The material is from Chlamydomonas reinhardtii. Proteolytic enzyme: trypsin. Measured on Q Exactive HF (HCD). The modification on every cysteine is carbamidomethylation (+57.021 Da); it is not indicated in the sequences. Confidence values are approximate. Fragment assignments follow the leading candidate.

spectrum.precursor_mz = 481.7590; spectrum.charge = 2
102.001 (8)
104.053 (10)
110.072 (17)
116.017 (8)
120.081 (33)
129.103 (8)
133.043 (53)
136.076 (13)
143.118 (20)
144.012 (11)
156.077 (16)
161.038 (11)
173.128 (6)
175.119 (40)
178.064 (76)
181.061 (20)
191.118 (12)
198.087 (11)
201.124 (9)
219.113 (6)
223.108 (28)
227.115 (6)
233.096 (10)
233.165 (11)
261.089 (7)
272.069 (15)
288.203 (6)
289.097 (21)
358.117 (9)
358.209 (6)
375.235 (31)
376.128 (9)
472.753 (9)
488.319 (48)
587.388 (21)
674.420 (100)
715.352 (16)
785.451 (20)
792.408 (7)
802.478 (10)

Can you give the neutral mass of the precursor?
It comes to 961.503 Da, via (m/z − 1.00728) × 2.

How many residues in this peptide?
It contains 8 residues.

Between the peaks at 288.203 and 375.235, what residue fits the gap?
Measured gap 87.032 versus residue mass 87.032: a match to serine (S).

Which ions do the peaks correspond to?
133.043 a1 | 173.128 internal-LS-CO | 175.119 y1 | 201.124 internal-LS | 272.069 b2-NH3 | 288.203 y2 | 289.097 b2 | 358.117 b3-H2O | 358.209 y3-NH3 | 375.235 y3 | 376.128 b3 | 472.753 parent-H2O^2 | 488.319 y4 | 587.388 y5 | 674.420 y6 | 785.451 y7-NH3 | 802.478 y7

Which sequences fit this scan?
1. CQSVLSIR (0.99)

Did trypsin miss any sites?
The peptide contains none.